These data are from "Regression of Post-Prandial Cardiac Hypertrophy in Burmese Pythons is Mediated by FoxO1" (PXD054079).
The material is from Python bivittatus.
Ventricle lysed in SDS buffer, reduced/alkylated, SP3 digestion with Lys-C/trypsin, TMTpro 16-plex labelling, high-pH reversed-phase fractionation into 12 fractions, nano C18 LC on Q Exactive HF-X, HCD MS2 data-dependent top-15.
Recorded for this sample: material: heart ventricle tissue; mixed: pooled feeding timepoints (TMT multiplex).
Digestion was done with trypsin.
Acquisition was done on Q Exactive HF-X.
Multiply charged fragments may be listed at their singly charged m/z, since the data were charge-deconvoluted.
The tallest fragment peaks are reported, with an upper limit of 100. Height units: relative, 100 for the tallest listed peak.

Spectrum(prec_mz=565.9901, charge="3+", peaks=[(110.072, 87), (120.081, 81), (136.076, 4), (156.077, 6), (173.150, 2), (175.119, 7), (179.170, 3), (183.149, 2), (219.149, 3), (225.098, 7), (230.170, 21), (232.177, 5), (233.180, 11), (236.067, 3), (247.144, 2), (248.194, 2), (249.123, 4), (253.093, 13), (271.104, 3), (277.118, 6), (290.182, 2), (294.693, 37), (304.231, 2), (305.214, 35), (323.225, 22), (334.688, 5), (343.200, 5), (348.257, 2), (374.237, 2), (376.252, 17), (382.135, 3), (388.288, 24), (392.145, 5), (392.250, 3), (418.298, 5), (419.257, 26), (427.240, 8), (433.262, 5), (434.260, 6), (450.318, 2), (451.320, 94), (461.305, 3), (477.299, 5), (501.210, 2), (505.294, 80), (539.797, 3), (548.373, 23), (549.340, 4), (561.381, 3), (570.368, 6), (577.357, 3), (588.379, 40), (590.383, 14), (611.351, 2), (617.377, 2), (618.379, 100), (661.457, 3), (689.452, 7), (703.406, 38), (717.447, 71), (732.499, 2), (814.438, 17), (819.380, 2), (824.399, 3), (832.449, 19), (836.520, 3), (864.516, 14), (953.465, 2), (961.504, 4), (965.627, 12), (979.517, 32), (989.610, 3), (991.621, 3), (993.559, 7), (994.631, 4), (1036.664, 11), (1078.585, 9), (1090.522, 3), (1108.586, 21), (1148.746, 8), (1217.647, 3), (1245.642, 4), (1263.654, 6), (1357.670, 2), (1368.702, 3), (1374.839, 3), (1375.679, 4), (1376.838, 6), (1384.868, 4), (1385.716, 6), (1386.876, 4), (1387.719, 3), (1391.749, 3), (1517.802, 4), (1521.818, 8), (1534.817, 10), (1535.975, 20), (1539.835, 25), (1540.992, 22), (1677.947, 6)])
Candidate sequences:
- [TMTpro]-AEIVFEDHK[TMTpro], 99%
Elemental formula: C65[13C]14H124N14[15N]4O22
Precursor error: -0.2 ppm
Backbone bonds with an ion: 8 of 8
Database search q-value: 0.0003
From protein: Filamin-B isoform X1 (FLNB, A0A9F2NB81)
Location: 2269-2277
Species: Python bivittatus
Neutral mass: 1694.948 Da
Matched peaks:
- 451.320: y1
- 588.379: y2
- 294.693: y2²⁺
- 703.406: y3
- 832.449: y4
- 979.517: y5
- 1078.585: y6
- 539.797: y6²⁺
- 376.252: b1
- 505.294: b2
- 618.379: b3
- 717.447: b4
- 864.516: b5
- 993.559: b6
- 1108.586: b7
- 1245.642: b8
- 570.368: y2-H2O
- 343.200: y3-H2O²⁺
- 814.438: y4-H2O
- 961.504: y5-H2O
- 348.257: a1
- 477.299: a2
- 590.383: a3
- 689.452: a4
- 836.520: a5
- 1217.647: a8
- 219.149: internal VF-CO
- 225.098: internal DH-CO
- 247.144: internal VF
- 249.123: internal FE-CO
- 253.093: internal DH
- 277.118: internal FE
- 382.135: internal EDH
- 392.145: internal FED
- 110.072: imm. H
- 120.081: imm. F
- 305.214: cleaved tag